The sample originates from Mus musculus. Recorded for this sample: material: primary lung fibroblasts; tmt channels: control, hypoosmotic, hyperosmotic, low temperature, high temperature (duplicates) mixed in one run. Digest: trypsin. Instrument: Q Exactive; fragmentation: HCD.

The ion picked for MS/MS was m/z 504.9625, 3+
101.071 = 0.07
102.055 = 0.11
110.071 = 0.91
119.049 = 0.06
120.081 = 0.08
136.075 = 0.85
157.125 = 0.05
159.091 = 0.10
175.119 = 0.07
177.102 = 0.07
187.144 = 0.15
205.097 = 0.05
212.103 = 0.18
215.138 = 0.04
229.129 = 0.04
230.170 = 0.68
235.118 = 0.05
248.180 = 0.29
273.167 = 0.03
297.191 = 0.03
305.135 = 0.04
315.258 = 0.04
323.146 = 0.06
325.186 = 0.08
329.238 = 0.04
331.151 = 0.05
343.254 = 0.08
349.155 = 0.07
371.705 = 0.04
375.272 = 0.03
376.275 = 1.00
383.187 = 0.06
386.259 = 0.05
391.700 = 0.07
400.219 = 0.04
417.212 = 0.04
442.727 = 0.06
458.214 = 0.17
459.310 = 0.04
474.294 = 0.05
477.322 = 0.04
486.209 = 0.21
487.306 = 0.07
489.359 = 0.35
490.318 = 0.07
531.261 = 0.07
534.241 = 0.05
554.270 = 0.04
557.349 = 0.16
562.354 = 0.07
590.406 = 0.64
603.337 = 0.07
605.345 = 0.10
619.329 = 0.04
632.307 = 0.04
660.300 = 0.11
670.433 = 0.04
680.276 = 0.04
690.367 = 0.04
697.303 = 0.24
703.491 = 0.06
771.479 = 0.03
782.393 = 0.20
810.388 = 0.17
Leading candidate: YGQHPNIITLK(+229.16)
ID confidence: almost certain
PTMs: a TMT 6/10/11-plex tag on K11; Error: -0.4 ppm; Bond coverage: 6 of 10; Neutral mass: 1511.866 Da
What each peak is: 101.07 is immonium Q, 110.07 is immonium H, 136.08 is immonium Y, 187.14 is internal IT-CO, 212.10 is internal PN, 215.14 is internal IT, 230.17 is whole tag, 235.12 is internal HP, 323.15 is internal GQH, 325.19 is internal PNI, 376.28 is y1, 458.21 is a4, 486.21 is b4, 489.36 is y2, 590.41 is y3, 680.28 is b6-NH3, 697.30 is b6, 703.49 is y4, 782.39 is a7, 810.39 is b7